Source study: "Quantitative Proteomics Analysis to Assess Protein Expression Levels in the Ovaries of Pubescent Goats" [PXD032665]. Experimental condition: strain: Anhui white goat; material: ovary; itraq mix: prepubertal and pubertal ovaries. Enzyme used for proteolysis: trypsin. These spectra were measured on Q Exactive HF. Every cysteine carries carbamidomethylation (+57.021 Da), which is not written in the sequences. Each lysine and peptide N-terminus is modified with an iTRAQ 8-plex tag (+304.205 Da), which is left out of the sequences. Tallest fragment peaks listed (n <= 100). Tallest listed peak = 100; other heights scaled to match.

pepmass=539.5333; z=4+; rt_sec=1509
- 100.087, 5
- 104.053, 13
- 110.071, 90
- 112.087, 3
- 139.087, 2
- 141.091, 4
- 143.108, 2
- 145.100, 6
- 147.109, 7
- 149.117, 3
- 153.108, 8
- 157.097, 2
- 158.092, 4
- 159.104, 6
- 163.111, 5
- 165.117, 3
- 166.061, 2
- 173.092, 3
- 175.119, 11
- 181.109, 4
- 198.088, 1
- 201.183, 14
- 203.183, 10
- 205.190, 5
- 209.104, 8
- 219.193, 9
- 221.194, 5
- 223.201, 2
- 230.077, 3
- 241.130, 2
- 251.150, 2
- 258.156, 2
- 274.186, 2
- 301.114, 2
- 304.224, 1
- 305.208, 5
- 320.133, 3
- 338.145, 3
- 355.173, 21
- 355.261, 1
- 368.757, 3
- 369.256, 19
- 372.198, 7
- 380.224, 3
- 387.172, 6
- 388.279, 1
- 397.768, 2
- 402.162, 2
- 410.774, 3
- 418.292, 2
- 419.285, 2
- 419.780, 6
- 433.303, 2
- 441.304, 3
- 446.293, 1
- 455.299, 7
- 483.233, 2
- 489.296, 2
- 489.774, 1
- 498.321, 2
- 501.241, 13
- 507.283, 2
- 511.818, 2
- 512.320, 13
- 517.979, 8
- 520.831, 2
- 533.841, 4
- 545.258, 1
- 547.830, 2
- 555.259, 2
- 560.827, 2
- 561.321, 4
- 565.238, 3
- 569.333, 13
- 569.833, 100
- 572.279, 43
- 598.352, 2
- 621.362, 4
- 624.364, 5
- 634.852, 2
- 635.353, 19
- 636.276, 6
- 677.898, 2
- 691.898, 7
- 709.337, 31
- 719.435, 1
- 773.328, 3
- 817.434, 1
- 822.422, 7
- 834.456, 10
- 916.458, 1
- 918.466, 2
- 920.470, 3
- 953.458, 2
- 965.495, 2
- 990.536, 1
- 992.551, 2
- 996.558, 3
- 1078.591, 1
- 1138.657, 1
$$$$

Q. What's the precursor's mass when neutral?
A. A neutral mass of 2154.104 Da follows from (m/z − 1.00728) × 4.

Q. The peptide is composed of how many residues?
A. The peptide has 13 residues.

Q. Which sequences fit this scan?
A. KTANDMIHAENM[+15.9949]R, probability 0.99

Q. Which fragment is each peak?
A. 569.83 [b5++]; 110.07 [H immonium]; 709.34 [y6-CH4SO+]; 355.17 [y6-CH4SO++]; 369.26 [b1++]; 635.35 [b6++]; 512.32 [b4++]; 104.05 [M immonium]; 501.24 [y4-CH4SO+]; 175.12 [y1+]; 209.10 [int HA]; 372.20 [y3-CH4SO+]; 455.30 [b3++]; 691.90 [b7++]; 636.28 [y5+]; 419.78 [b2++]; 387.17 [y6++]; 305.21 [whole tag]; 181.11 [int HA-CO]; 561.32 [b5-NH3++]; 158.09 [y1-NH3+]; 565.24 [y4+]; 112.09 [R-NH3 immonium]; 230.08 [int ND]; 410.77 [b2-H2O++]; 773.33 [y6+]; 320.13 [int HAE-H2O]; 173.09 [int TA]; 338.15 [int HAE]; 402.16 [int TAND]; 507.28 [b8+++]; 953.46 [y8-CH4SO+]; 301.11 [int AND]; 560.83 [b5-H2O++]; 258.16 [y2-CH4SO+]; 251.15 [int IH]; 1138.66 [b5+]; 446.29 [b3-H2O++]

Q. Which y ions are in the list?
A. y1, y4, y5 and y6.

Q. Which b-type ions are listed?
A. b1, b2, b3, b4, b5, b6, b7 and b8.

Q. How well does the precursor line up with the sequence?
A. The error is -4.4 ppm relative to the theoretical m/z of 539.5357.

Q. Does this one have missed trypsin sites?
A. 1 found, after K1.